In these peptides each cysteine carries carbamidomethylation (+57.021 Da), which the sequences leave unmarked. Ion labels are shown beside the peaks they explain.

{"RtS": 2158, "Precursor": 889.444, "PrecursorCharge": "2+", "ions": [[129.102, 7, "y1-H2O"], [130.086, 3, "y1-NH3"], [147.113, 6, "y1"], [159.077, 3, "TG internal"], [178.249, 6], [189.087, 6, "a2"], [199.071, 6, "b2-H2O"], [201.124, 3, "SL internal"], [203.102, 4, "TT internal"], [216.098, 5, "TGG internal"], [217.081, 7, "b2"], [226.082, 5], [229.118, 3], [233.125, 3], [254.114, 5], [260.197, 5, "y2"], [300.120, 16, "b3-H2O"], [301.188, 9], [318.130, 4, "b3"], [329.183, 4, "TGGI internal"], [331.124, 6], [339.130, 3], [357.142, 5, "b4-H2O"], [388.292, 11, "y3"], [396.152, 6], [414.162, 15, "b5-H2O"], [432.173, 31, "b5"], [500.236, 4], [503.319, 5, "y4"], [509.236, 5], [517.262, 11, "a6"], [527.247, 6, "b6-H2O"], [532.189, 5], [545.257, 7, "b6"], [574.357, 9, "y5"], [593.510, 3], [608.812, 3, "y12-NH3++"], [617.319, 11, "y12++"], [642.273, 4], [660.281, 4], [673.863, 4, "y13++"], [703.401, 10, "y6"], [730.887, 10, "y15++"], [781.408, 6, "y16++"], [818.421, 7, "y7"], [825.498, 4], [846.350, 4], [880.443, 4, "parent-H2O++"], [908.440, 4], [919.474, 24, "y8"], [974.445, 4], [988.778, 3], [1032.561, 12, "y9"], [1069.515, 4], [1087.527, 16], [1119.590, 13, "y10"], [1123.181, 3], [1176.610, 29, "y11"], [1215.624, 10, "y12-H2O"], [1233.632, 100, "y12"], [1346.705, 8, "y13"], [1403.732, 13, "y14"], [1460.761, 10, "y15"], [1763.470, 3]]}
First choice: DTTGGIGGSLTDEADKLK (confidence 0.99)
PTMs: none
Monoisotopic mass: 1776.8741 Da
Matched intensity: 80%
Backbone bonds with an ion: 16 of 17

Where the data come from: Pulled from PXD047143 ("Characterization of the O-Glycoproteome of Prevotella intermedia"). The sample originates from Prevotella intermedia ATCC 25611 = DSM 20706. Conditions of this sample: strain: ATCC 25611. enzyme=trypsin. Acquisition was done on Orbitrap Fusion Lumos.